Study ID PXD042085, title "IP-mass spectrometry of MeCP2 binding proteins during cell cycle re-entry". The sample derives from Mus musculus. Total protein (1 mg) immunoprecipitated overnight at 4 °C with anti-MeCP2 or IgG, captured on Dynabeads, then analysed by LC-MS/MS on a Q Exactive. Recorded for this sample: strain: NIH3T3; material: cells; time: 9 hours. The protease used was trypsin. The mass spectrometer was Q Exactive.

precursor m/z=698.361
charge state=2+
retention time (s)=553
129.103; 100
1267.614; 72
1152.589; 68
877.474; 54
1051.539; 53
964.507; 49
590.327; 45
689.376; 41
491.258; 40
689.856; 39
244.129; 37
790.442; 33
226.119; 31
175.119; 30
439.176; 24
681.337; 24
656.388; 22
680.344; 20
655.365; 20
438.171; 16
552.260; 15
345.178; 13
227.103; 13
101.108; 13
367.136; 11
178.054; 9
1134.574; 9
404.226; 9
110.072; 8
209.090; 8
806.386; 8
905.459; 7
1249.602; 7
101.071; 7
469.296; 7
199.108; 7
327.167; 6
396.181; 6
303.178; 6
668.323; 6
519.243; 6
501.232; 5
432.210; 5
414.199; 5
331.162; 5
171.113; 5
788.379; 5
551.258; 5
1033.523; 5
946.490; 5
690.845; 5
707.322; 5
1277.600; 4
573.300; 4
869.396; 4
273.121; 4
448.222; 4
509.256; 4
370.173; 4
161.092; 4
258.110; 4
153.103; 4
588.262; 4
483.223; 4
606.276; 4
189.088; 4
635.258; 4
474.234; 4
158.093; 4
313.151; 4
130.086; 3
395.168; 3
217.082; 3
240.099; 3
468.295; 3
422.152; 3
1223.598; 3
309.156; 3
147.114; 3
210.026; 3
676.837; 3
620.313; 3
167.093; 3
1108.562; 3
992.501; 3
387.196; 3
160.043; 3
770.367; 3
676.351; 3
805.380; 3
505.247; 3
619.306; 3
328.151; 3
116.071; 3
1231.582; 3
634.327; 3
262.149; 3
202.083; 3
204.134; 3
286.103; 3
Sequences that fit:
1) KDTSSSTVVSTQR, 99%
PTMs: none | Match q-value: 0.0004 | Source protein: Cytotoxic granule associated RNA binding protein TIA1 (Tia1, P52912) | Position in protein: 89-101 | Protein's organism: Mus musculus
Identified fragments: 175.119 y1, 303.178 y2, 404.226 y3, 491.258 y4, 590.327 y5, 790.442 y7, 877.474 y8, 964.507 y9, 1051.539 y10, 1152.589 y11, 1267.614 y12, 244.129 b2, 345.178 b3, 432.210 b4, 519.243 b5, 606.276 b6, 707.322 b7, 806.386 b8, 905.459 b9, 158.093 y1-NH3, 387.196 y3-NH3, 474.234 y4-NH3, 573.300 y5-NH3, 946.490 y9-H2O, 1033.523 y10-H2O, 1134.574 y11-H2O, 1249.602 y12-H2O, 226.119 b2-H2O, 227.103 b2-NH3, 327.167 b3-H2O, 328.151 b3-NH3, 414.199 b4-H2O, 501.232 b5-H2O, 588.262 b6-H2O, 788.379 b8-H2O, 101.108 a1, 161.092 TS-CO internal, 189.088 TS internal, 217.082 DT internal, 101.071 imm. Q